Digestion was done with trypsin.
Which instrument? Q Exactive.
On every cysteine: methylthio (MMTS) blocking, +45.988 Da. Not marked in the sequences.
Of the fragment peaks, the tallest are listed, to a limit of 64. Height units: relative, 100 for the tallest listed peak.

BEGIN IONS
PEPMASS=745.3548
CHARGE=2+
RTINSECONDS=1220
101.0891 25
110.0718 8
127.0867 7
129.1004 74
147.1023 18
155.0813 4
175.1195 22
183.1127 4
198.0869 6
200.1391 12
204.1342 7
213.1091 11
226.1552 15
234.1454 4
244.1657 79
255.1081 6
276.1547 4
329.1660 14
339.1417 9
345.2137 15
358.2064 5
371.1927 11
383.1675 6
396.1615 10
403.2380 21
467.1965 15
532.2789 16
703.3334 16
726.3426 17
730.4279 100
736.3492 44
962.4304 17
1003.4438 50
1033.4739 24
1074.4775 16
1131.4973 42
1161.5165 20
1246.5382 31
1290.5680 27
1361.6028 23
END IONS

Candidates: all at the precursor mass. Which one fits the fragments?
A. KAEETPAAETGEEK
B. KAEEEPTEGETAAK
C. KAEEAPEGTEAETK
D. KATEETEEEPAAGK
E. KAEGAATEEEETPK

Answer: E

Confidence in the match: almost certain, 99%
Fragment assignments:
244.1657	y2
345.2137	y3
962.4304	y8
1033.4739	y9
1161.5165	y11
1290.5680	y12
1361.6028	y13
200.1391	b2
1246.5382	b12
129.1004	y1-H2O
226.1552	y2-H2O
183.1127	b2-NH3
736.3492	precursor-H2O²⁺
Further peaks fit a co-eluting peptide: GGGGGAGAGGGEGEAAAER [z=2] - y1 175.1195, y7 703.3334, y11 1003.4438, y12 1074.4775, y13 1131.4973